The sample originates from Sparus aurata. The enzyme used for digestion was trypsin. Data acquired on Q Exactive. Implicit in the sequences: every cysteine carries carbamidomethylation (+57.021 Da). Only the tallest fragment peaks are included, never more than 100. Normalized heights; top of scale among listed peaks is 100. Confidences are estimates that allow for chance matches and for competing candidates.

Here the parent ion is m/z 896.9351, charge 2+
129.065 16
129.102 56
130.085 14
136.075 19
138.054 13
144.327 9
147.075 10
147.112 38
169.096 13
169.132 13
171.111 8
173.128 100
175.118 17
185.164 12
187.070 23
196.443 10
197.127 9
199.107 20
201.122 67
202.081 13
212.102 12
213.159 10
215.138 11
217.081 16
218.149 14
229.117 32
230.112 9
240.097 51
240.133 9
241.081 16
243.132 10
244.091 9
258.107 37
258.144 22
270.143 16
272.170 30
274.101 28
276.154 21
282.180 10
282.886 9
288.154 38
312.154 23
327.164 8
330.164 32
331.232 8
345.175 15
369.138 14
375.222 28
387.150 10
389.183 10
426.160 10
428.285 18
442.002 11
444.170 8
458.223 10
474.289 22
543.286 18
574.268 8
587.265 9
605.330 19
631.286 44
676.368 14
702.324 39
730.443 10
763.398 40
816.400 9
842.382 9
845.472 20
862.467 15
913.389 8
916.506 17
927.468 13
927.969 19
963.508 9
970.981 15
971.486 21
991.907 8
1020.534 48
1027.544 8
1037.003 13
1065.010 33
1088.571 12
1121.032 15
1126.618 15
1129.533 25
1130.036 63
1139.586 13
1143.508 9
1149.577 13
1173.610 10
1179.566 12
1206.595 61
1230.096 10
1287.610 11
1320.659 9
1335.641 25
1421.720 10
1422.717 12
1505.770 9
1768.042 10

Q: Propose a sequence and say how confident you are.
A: SIEQEGEGTVSAMVVEK (confidence 0.99)

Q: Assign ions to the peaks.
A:
mz,ion
147.112,y1 +K
276.154,y2 +E
375.222,y3 +V
474.289,y4 +V
605.330,y5 +M
676.368,y6 +A
763.398,y7 +S
862.467,y8 +V
963.508,y9 +T
1020.534,y10 +G
1149.577,y11 +E
1206.595,y12 +G
1335.641,y13 +E
201.122,b2 +SI
330.164,b3 +E
458.223,b4 +Q
587.265,b5 +E
129.102,y1-H2O
130.085,y1-NH3
258.144,y2-H2O
312.154,b3-H2O
913.389,b9-H2O
173.128,a2
244.091,internal-GEG
270.143,internal-TVS-H2O
288.154,internal-TVS
345.175,internal-GTVS
369.138,internal-EQE-H2O
387.150,internal-EQE
389.183,internal-VSAM
444.170,internal-EQEG

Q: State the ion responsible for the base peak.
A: m/z 173.128 corresponds to a2, i.e. the first 2 residues (SI), charge 1+, minus CO.